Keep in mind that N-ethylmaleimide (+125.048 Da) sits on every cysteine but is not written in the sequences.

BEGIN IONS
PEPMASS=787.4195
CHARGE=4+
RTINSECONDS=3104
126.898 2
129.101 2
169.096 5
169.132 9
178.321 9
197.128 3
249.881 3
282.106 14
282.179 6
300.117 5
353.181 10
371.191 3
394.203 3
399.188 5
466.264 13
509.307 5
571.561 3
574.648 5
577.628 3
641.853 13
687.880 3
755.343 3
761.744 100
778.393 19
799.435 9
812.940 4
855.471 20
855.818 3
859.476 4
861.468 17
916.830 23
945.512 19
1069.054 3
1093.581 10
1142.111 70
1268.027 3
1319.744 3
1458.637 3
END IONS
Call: DSPVPSPALPPAQPAPPKPPRPADEQPPPAK
Reliability: fairly high, 90%
Molecular formula: C143H224N38O42
Calculated monoisotopic mass: 3145.6560 Da
Precursor error: -2.3 ppm
Explained intensity: 82%
Bond coverage: 10 of 30
Order not fixed by the main ion series: D1-P3, P5-S6, P7-A8, P11-Q13, P14-A15, P17-Q26, P27-K31
Assignments: 129.101 y1-18; 169.096 int PA; 169.132 int PV-28; 197.128 int PV; 282.106 b3-18; 282.179 int PAL; 300.117 b3; 353.181 int PSPA; 371.191 a4; 399.188 b4; 466.264 int PSPAL; 509.307 y5; 574.648 y16^3; 761.744 y22^3; 799.435 y23^3; 812.940 y15^2; 855.471 y25^3; 861.468 y16^2; 916.830 y27^3; 945.512 y18^2; 1093.581 y21^2; 1142.111 y22^2

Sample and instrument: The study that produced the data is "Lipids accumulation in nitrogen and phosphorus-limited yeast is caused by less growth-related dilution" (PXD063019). Species in the dataset: Yarrowia lipolytica and Rhodotorula toruloides. Recorded for this sample: strain: IFO0880; material: cells; method: label-free data-dependent acquisition, Orbitrap Fusion Lumos. Cleavage enzyme: trypsin. The technique used to fragment the peptides was HCD.